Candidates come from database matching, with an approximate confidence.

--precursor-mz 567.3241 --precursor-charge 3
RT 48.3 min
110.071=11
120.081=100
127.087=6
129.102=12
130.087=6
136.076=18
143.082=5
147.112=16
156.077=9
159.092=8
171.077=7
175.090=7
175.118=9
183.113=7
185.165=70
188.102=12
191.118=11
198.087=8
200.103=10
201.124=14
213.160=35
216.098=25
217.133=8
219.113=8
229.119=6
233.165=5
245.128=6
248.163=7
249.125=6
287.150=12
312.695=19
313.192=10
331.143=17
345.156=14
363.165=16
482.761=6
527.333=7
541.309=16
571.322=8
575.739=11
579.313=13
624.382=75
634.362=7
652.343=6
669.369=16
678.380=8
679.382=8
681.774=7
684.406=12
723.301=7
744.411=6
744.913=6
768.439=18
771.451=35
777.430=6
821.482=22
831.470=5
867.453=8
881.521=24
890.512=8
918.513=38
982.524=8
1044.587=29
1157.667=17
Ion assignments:
* 110.071 = immonium H
* 129.102 = y_1-H2O+
* 130.087 = y_1-NH3+
* 136.076 = immonium Y
* 147.112 = y_1+
* 185.165 = a_2+
* 213.160 = b_2+
* 248.163 = y_2+
* 331.143 = internal-MAQ
* 541.309 = y_5+
* 634.362 = y_11-H2O++
* 652.343 = y_6-NH3+
* 669.369 = y_6+
* 744.411 = y_13++
* 744.913 = y_13++ isotope
* 768.439 = y_7+
* 777.430 = b_14++
* 881.521 = y_8+
* 1044.587 = y_9+
* 1157.667 = y_10+
Likeliest peptide: LVMAQLYLVQGHVTK
Confidence: 99%
Chemical formula: C78H130N20O20S
Calculated monoisotopic mass: 1698.9491 Da
Matched intensity: 35%
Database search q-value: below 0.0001
Order not fixed by the main ion series: L1-V2, M3-Q5, G11-V13

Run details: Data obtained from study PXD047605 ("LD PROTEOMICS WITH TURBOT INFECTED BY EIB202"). Origin (species): Scophthalmus maximus. The proteins underwent trypsin digestion. The spectra come from Q Exactive HF, and fragmentation was by HCD.